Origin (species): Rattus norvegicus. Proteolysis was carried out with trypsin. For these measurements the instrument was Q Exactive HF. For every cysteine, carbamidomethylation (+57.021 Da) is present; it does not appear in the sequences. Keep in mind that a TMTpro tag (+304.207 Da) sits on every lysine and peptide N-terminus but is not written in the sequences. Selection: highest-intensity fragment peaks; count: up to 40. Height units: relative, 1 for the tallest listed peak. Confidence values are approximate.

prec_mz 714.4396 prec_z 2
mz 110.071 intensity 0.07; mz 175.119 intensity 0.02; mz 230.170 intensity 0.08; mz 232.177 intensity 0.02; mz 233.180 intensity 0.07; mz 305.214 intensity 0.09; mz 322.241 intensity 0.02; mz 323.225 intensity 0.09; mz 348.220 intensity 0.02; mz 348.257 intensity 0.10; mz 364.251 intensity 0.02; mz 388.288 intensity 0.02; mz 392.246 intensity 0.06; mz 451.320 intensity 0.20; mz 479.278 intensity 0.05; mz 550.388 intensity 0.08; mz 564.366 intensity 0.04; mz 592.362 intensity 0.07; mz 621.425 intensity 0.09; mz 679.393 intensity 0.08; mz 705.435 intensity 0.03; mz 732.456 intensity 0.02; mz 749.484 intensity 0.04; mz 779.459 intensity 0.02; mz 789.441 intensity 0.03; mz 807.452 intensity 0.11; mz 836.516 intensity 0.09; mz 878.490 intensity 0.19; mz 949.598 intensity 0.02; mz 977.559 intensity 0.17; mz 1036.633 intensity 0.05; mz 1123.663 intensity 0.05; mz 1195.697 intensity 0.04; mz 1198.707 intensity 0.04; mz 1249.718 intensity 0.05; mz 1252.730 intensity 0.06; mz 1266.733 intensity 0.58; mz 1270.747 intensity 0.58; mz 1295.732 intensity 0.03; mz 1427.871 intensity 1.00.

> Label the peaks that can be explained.
451.320: y1 | 550.388: y2 | 621.425: y3 | 749.484: y4 | 836.516: y5 | 949.598: y6 | 1036.633: y7 | 392.246: b1 | 479.278: b2 | 592.362: b3 | 679.393: b4 | 807.452: b5 | 878.490: b6 | 977.559: b7 | 732.456: y4-NH3 | 789.441: b5-H2O | 364.251: a1 | 564.366: a3 | 779.459: a5 | 705.435: precursor-H2O++ | 1427.871: precursor | 305.214: whole tag

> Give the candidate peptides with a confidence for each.
  SSLSQAVK, firm